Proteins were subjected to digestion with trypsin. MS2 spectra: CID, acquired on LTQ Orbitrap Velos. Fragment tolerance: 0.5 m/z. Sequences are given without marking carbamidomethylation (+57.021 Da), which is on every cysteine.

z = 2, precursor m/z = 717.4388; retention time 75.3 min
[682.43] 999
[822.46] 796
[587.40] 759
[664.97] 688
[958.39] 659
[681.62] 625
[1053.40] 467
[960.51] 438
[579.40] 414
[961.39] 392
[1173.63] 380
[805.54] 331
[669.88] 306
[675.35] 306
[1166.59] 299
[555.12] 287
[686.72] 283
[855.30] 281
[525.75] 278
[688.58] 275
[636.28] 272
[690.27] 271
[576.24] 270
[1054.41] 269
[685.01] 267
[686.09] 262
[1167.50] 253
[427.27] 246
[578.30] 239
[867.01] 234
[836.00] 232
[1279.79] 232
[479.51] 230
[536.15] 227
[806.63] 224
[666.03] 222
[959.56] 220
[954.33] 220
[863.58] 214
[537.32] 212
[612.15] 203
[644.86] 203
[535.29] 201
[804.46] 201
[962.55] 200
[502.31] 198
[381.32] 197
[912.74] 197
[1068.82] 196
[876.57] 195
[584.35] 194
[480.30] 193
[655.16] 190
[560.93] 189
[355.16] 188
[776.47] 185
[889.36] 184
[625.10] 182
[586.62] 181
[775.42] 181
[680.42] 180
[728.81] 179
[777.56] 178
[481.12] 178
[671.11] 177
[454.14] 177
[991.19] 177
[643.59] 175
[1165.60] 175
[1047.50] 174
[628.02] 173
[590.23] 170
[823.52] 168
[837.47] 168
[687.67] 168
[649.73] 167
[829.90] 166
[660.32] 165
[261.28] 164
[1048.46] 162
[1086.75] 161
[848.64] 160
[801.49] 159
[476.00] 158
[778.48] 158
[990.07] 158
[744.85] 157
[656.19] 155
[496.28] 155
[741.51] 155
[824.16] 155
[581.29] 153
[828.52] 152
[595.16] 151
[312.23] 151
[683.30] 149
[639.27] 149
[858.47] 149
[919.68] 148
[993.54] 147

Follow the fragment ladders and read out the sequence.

The precursor ion (m/z 717.4388, charge 2+) has a neutral mass of 1432.863 Da.

y series, read from the C-terminus, beginning at water plus a proton (19.018):
y? 381.32: +362.30 = a stretch of undetermined residues
y? 579.40: +198.08 = a gap that fits P + T, or V + V (order open)
y? 822.46: +243.06 = a gap that fits D + K/Q, or E + N, or G + W, or R + S (order open)
y? 958.39: +135.93 = a stretch of undetermined residues
y? 1086.75: +128.36 = K/Q
y? 1173.63: +86.88 = S
From the final y ion to the whole peptide (MH+): 260.24 = a gap that fits E + M, or F + L/I, or L/I + M(+15.99), or P + Y (order open)

b ladder, starting at 1.007 for a proton, read from the N-terminus:
b2 261.28: +260.27 = a gap that fits E + M, or F + L/I, or L/I + M(+15.99), or P + Y (order open)
b4 476.00: +214.72 = a gap that fits K/Q + S, or N + T (order open)
b? 612.15: +136.15 = a stretch of undetermined residues
b? 855.30: +243.15 = a gap that fits D + K/Q, or E + N, or G + W, or R + S (order open)
b? 954.33: +99.03 = V
b? 1053.40: +99.07 = V
b? 1166.59: +113.19 = L/I
b? 1279.79: +113.20 = L/I
Whole peptide (MH+, less water) minus the last b ion: 136.07 = a stretch of undetermined residues

Putting the steps together: <gap 260.27>S(K/Q)<gap 136.15><gap 243.15>VVLL<gap 136.07>. This is not a full sequence. Read L as L or I.

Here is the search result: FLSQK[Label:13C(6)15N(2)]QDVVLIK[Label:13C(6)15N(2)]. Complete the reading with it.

260.27: FL, 260.152 by calculation
136.15: K[Label:13C(6)15N(2)], 136.109 by calculation
243.15: QD, 243.086 by calculation
136.07: K[Label:13C(6)15N(2)], 136.109 by calculation
Total: 1432.862 Da calculated, 1432.863 Da from the precursor.

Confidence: 99%
Peak annotations: {"381.32": "y3", "579.40": "y5", "822.46": "y7", "958.39": "y8", "1086.75": "y9", "1173.63": "y10", "587.40": "y10^2", "261.28": "b2", "476.00": "b4", "612.15": "b5", "855.30": "b7", "954.33": "b8", "1053.40": "b9", "1166.59": "b10", "1279.79": "b11", "595.16": "b5-NH3", "823.52": "y7+i", "959.56": "y8+i", "1054.41": "b9+i", "1167.50": "b10+i"}